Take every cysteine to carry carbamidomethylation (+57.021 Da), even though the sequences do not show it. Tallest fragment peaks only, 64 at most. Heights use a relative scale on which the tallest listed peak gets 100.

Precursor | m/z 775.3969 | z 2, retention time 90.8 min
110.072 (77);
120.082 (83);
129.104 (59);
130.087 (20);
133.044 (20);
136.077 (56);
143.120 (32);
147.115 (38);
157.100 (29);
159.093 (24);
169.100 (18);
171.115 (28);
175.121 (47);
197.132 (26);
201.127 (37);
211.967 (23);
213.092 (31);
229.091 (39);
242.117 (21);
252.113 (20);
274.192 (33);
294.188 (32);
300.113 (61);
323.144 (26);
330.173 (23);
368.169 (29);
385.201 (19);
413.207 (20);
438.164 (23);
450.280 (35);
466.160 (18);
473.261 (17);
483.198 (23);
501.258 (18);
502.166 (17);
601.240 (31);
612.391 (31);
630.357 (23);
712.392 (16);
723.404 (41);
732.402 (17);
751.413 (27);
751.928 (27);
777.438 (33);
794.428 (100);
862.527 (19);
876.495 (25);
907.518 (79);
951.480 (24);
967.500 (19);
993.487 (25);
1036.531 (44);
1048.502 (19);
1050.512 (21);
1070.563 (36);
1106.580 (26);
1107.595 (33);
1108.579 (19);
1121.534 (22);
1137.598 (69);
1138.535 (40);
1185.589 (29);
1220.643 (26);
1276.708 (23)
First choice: SPDITCVFLNVER (90%)
Modified residues: only the fixed ones | Elemental formula: C67H108N18O22S | Mass error: +12.0 ppm | Explained intensity: 19% | Measured neutral mass: 1548.779 Da | Termini: one end was not made by the enzyme | Order not fixed by the main ion series: S1-I4, L9-E12
Annotation: 120.082: F immonium, 133.044: C(cam) immonium, 157.100: a2, 175.121: y1, 413.207: b4, 630.357: y5, 777.438: y6, 876.495: y7, 1036.531: y8, 1137.598: y9

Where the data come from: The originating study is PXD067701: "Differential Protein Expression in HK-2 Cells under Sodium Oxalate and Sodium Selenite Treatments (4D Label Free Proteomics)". The analysed material came from Homo sapiens. Recorded for this sample: strain: HK-2; material: cells. Proteins were cut into peptides with trypsin. Fragment spectra were generated by HCD and measured on Q Exactive.